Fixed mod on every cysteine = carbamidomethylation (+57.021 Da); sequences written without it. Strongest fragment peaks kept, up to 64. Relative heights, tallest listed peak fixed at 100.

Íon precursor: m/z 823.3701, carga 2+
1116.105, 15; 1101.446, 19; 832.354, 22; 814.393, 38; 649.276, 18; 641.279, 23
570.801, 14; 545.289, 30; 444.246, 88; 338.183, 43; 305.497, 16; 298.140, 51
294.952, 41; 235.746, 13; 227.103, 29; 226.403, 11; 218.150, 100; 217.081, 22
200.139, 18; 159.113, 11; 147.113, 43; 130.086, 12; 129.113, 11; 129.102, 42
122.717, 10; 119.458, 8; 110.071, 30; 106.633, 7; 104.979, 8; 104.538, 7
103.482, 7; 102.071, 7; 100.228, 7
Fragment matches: 110.071 imm. H, 129.102 y1-H2O, 130.086 y1-NH3, 147.113 y1, 159.113 a2, 200.139 y2-H2O, 217.081 internal SE, 218.150 y2, 227.103 internal PE, 298.140 b3-H2O, 444.246 y4, 545.289 y5, 814.393 y8, 832.354 b7, 1101.446 b10
Proposed peptide: VSEESHYGPDTPEAK (prob. 90%)
Precursor error: -0.7 ppm
Explained intensity: 68%
Bonds covered: 5 of 14
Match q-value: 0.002
Observed mass: 1644.726 Da

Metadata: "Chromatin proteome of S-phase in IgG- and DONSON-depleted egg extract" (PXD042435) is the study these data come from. Organism(s): Xenopus laevis. Recorded for this sample: material: egg extract replicating chromatin; fraction: band 03. Enzyme used for proteolysis: trypsin. Instrument: Orbitrap Fusion Lumos.